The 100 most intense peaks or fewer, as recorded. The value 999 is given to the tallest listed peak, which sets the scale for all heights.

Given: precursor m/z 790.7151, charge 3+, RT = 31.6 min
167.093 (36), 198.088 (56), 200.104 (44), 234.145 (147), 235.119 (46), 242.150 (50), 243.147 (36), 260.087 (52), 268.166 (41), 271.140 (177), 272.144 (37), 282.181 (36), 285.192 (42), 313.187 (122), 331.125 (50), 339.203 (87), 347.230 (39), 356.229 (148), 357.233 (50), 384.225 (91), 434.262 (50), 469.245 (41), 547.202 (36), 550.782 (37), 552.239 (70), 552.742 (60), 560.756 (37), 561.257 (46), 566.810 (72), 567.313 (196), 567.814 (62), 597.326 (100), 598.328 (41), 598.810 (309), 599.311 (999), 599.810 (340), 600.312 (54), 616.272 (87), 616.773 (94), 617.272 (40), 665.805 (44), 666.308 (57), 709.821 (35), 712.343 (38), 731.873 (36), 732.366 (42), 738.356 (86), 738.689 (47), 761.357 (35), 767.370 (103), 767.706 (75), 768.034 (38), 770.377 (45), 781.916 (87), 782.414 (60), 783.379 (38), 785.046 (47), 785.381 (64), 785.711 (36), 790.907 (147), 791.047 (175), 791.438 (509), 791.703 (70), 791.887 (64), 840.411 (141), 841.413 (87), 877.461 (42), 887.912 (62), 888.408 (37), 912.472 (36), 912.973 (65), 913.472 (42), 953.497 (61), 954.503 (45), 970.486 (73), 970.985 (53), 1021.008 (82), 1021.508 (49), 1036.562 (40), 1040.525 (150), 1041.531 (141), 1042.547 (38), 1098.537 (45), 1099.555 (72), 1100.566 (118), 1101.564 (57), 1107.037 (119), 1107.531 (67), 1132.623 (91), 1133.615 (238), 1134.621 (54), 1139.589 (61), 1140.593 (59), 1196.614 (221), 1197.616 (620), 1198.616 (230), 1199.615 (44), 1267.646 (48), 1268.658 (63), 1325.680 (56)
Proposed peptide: ASGDTDAKYH[Carbamidomethyl]QVSLGADYSLSK (85%); or none of these (15%)
Modified residues: carbamidomethylation on H10
Elemental formula: C101H156N28O38
Monoisotopic mass: 2369.1135 Da
Share of listed intensity explained: 24%
Bond coverage: 13 of 21
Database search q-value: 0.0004
Neutral mass: 2369.123 Da
Fragment ions: y2 234.145; y3 347.230; y4 434.262; y5 597.326; y6 712.343; y7 783.379; y8 840.411; y9 953.497; y10 1040.525; y11 1139.589; y12 1267.646; y16++ 912.472; b4 331.125; b6 547.202; b10++ 552.239; b11++ 616.272; b12++ 665.805; b3-H2O 198.088; precursor-NH3+++ 785.046; LGA internal 242.150; SGD internal 260.087; b10++ iso1 552.742; y5 iso1 598.328; b11++ iso1 616.773; b11++ iso2 617.272; b12++ iso1 666.308; precursor-NH3+++ iso1 785.381; precursor-NH3+++ iso2 785.711; y8 iso1 841.413; y16++ iso1 912.973; y16++ iso2 913.472; y9 iso1 954.503; y10 iso1 1041.531; y11 iso1 1140.593; y12 iso1 1268.658

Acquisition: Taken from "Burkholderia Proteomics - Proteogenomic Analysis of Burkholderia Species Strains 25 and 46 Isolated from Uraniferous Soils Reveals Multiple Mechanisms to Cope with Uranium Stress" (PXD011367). Source species: Burkholderia sp. H5.7(2011). Two Burkholderia strains isolated from uranium-contaminated soil were grown in microcosms with or without uranyl nitrate to study how they cope with uranium stress. Cell proteomes from treated and untreated cultures at day 1, the time of maximum uranium depletion, were compared by label-free shotgun proteomics alongside genome sequencing. The sample: strain: SRS-46; genome: SAMN08567954; material: cells; treatment: untreated (no uranium); dose: 0 µM uranium; time: 1 day; medium: 4 M medium with 0.04% yeast extract. The digesting enzyme was trypsin. The mass spectrometer was Q Exactive.